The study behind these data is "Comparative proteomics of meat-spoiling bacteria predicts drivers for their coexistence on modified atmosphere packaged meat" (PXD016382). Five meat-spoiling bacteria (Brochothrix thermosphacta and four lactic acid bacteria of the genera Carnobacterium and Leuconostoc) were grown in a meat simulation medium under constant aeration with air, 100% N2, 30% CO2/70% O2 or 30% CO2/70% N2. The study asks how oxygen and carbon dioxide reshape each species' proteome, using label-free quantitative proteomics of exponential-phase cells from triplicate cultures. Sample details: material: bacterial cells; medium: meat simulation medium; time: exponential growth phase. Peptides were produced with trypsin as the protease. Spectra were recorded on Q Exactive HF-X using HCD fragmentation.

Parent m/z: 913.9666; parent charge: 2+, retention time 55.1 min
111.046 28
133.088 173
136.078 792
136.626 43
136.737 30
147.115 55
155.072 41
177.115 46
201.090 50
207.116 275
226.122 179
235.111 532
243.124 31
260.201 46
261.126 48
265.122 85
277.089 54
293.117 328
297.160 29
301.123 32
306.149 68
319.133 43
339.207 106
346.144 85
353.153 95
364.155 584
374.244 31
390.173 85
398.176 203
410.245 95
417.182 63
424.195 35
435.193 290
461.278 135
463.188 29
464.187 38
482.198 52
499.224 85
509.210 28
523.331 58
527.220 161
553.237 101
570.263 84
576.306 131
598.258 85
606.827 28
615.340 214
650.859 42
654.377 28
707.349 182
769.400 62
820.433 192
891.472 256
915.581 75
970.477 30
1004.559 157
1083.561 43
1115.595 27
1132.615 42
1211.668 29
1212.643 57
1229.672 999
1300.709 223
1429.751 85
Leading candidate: YAYEAPQLALMDSNLK (99%)
Modified residues: none
Molecular formula: C82H127N19O26S
Intensity explained: 84%
Cleavages seen: 14 of 15
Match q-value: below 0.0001
Source protein: Formate acetyltransferase (pflB, A0AAW8RFT6)
Protein positions: 493-508
Organism: Carnobacterium divergens
Neutral mass: 1825.919 Da
Marked peaks:
111.046 28 unknown
133.088 173 unknown
136.078 792 imm Y
136.626 43 unknown
136.737 30 unknown
147.115 55 y1
155.072 41 unknown
177.115 46 unknown
201.090 50 int(EA)
207.116 275 a2
226.122 179 int(PQ)
235.111 532 b2
243.124 31 unknown
260.201 46 y2
261.126 48 unknown
265.122 85 int(YE-CO)
277.089 54 unknown
293.117 328 int(YE)
297.160 29 int(APQ)
301.123 32 unknown
306.149 68 unknown
319.133 43 unknown
339.207 106 int(PQL)
346.144 85 int(AYE-H2O)
353.153 95 unknown
364.155 584 int(AYE)
374.244 31 y3
390.173 85 unknown
398.176 203 b3
410.245 95 int(APQL)
417.182 63 unknown
424.195 35 unknown
435.193 290 int(AYEA)
461.278 135 y4
463.188 29 unknown
464.187 38 unknown
482.198 52 unknown
499.224 85 a4
509.210 28 b4-H2O
523.331 58 int(PQLAL)
527.220 161 b4
553.237 101 unknown
570.263 84 a5
576.306 131 y5
598.258 85 b5
606.827 28 y11-NH3++
615.340 214 y11++
650.859 42 y12++
654.377 28 int(PQLALM)
707.349 182 y6
769.400 62 unknown
820.433 192 y7
891.472 256 y8
915.581 75 unknown
970.477 30 unknown
1004.559 157 y9
1083.561 43 unknown
1115.595 27 y10-NH3
1132.615 42 y10
1211.668 29 y11-H2O
1212.643 57 y11-NH3
1229.672 999 y11
1300.709 223 y12
1429.751 85 y13